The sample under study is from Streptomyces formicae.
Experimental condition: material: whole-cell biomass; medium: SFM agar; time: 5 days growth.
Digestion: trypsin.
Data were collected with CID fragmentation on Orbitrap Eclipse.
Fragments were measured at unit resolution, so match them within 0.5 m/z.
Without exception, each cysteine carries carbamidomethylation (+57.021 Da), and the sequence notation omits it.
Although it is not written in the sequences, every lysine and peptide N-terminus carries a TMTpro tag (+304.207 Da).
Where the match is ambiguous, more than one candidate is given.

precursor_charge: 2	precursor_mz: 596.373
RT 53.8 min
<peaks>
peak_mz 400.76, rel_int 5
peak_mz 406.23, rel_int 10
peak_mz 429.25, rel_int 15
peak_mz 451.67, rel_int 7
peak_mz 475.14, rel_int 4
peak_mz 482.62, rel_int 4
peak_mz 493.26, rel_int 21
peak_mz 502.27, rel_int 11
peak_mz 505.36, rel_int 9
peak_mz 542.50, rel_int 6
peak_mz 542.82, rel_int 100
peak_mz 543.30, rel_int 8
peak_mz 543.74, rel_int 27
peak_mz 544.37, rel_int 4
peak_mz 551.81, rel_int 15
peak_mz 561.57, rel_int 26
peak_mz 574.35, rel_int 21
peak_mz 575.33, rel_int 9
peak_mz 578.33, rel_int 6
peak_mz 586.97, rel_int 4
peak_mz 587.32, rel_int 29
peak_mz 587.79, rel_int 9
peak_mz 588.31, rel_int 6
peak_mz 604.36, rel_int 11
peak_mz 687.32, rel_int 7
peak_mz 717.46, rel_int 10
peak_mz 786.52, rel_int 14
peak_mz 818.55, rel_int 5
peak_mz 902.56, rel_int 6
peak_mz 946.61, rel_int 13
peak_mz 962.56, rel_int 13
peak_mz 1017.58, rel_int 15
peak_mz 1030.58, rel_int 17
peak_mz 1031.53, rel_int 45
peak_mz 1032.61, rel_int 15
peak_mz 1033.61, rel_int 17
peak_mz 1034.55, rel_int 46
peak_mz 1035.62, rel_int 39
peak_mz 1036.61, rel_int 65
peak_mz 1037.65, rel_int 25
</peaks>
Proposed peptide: TVVITGAAR (90%)
Mods: only the fixed ones
Elemental formula: C46[13C]7H95N13[15N]2O15
Theoretical neutral mass: 1190.7308 Da
Explained intensity: 18%
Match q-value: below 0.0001
Protein match: 3-alpha-(Or 20-beta)-hydroxysteroid dehydrogenase (KY5_1543, A0A291Q4B4)
Observed mass: 1190.731 Da
Order not fixed by the main ion series: G6-A7
Peak assignments: {"406.23": "b1", "475.14": "y5", "505.36": "b2", "587.32": "precursor-H2O^2+", "604.36": "b3", "687.32": "y7", "717.46": "b4", "786.52": "y8", "818.55": "b5", "946.61": "b7", "1017.58": "b8"}